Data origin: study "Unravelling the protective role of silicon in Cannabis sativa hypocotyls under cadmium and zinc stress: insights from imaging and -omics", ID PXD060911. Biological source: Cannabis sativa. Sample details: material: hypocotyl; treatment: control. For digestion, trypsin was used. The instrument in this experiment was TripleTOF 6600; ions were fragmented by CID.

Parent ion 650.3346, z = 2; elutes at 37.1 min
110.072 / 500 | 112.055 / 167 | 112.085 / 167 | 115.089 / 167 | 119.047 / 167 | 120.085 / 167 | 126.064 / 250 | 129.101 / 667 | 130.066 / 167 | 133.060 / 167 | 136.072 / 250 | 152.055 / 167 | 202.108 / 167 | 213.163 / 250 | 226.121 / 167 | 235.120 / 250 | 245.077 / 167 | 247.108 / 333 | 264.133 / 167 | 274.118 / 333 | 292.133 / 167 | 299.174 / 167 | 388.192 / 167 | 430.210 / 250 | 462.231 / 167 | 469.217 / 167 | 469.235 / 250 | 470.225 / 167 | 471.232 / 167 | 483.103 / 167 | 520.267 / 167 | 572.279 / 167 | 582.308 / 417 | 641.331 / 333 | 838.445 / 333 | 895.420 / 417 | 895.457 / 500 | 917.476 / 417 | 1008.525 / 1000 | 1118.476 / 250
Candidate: QYLGQQLYMR (99%)
Chemical formula: C58H90N16O16S
Theoretical neutral mass: 1298.6441 Da
Mass error: +8.1 ppm
Explained intensity: 40%
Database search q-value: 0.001
What each peak is: 1008.53 y8, 895.46 y7, 582.31 y4, 274.12 b2-H2O, 641.33 precursor-H2O++, 838.45 y6, 112.09 Imm-R-NH3, 264.13 a2, 292.13 b2, 299.17 internal LGQ, 388.19 b3-NH3, 462.23 b4, 469.22 y3, 572.28 b5-H2O